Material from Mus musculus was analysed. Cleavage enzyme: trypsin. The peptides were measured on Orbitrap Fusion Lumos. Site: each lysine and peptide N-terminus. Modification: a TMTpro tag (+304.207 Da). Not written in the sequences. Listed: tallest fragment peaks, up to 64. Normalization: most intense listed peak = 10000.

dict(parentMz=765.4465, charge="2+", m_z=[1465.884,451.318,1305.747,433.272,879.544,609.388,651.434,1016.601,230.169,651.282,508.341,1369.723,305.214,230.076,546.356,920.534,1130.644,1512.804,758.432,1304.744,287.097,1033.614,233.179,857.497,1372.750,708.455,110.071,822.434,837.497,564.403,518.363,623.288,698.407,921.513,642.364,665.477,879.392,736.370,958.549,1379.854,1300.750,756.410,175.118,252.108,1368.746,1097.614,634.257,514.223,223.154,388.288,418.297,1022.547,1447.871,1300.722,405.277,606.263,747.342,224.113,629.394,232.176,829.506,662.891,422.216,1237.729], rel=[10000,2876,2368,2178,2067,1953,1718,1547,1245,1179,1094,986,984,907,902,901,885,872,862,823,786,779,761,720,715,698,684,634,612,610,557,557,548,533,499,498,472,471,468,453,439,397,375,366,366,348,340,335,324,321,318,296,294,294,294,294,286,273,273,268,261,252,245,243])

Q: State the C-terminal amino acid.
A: It is lysine (K).

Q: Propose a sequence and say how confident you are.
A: QLM[+15.9949]EVTGK
Est. probability: 99%
Close rivals: -

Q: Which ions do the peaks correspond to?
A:
mz,ion
451.318,y1 +K
508.341,y2 +G
609.388,y3 +T
708.455,y4 +V
837.497,y5 +E
1097.614,y7 +LM[+15.9949]
433.272,b1 +Q
546.356,b2 +L
822.434,b4 +M[+15.9949]E
1022.547,b6 +VT
920.534,y6-CH4SO
1033.614,y7-CH4SO
629.394,b3-CH4SO
758.432,b4-CH4SO
857.497,b5-CH4SO
958.549,b6-CH4SO
405.277,a1
518.363,a2
305.214,cleaved tag

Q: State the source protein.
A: Ubiquitin-associated protein 2 (Ubap2, Q91VX2), residues 59 to 66.

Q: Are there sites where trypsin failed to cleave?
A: It has none.

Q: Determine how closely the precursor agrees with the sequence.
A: Error in ppm: +0.3 (calculated m/z 765.4463).